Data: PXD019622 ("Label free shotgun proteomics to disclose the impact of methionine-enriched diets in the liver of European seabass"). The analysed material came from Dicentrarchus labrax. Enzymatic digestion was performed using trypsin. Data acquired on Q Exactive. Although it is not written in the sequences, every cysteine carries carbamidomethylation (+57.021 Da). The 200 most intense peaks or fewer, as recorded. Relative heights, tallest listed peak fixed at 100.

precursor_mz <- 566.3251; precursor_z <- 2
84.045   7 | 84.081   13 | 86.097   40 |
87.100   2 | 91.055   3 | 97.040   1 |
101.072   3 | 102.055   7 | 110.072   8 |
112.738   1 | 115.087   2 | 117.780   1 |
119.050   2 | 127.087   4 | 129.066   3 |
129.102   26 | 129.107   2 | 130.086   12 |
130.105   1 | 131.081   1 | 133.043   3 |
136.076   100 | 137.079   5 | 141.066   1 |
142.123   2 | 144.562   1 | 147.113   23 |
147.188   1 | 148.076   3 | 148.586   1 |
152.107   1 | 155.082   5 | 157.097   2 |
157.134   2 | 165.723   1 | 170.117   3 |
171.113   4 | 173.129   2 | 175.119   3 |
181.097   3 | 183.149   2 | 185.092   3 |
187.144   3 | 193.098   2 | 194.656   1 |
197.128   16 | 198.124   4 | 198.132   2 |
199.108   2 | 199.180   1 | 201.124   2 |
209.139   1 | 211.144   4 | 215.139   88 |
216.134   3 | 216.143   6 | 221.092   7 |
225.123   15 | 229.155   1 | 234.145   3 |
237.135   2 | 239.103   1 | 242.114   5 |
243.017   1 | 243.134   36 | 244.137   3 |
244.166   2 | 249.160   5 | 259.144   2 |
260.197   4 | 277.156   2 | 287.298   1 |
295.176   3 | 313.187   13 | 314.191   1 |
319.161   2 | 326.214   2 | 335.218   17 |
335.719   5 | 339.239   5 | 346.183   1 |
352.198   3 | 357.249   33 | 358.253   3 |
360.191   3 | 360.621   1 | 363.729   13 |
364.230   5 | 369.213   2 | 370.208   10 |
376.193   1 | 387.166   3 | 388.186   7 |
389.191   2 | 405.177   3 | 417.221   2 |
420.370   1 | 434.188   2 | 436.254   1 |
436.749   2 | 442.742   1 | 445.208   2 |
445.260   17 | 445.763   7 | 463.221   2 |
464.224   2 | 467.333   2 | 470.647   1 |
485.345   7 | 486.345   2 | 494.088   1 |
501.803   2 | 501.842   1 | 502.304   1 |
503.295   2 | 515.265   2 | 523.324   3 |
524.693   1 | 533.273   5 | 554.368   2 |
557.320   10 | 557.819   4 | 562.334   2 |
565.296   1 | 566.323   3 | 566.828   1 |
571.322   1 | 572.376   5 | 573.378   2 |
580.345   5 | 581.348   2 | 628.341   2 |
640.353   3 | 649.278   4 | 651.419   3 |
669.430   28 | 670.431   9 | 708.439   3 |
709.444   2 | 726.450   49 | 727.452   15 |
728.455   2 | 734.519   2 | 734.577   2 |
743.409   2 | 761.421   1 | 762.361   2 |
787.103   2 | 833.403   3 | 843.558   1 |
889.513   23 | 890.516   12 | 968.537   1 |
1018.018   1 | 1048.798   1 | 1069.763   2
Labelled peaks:
147.113  y1
260.197  y2
357.249  y3
485.345  y4
572.376  y5
669.430  y6
335.218  y6++
726.450  y7
363.729  y7++
889.513  y8
445.260  y8++
501.803  y9++
243.134  b2
463.221  b4
129.102  y1-H2O
130.086  y1-NH3
339.239  y3-H2O
467.333  y4-H2O
554.368  y5-H2O
651.419  y6-H2O
326.214  y6-H2O++
708.439  y7-H2O
436.254  y8-H2O++
436.749  y8-NH3++
225.123  b2-H2O
388.186  b3-H2O
445.208  b4-H2O
102.055  a1
215.139  a2
557.320  prec-H2O++
566.323  prec++
127.087  int GP-CO
155.082  int GP
157.097  int PS-CO
183.149  int PL-CO
185.092  int PS
193.098  int YG-CO
198.124  int SK-H2O
211.144  int PL
216.134  int SK
221.092  int YG
242.114  int GPS
249.160  int LY-CO
277.156  int LY
295.176  int PSK-H2O
313.187  int PSK
370.208  int GPSK
405.177  int YGPS
523.324  int PSKPL
84.045  Imm-E-H2O
84.081  Imm-K-NH3
86.097  Imm-L/I
136.076  Imm-Y
87.100  Imm-L/I 13C
130.105  y1-H2O 13C
137.079  Imm-Y 13C
216.143  a2 13C
244.137  b2 13C
314.191  int PSK 13C
335.719  y6++ 13C
358.253  y3 13C
364.230  y7++ 13C
389.191  b3-H2O 13C
445.763  y8++ 13C
486.345  y4 13C
502.304  y9++ 13C
557.819  prec-H2O++ 13C
566.828  prec++ 13C
573.378  y5 13C
670.431  y6 13C
709.444  y7-H2O 13C
727.452  y7 13C
728.455  y7 13C2
890.516  y8 13C
Top hit: ELYGPSKPLK
Reliability: 0.99
Theoretical neutral mass: 1130.6336 Da
Precursor mass error: +1.8 ppm
Share of listed intensity explained: 81%
Backbone bonds with an ion: 9 of 9
Source protein: adenosylhomocysteinase (ahcy, A0A8C4ESD6)
Residues: 44-53
Organism: Dicentrarchus labrax
Neutral mass: 1130.636 Da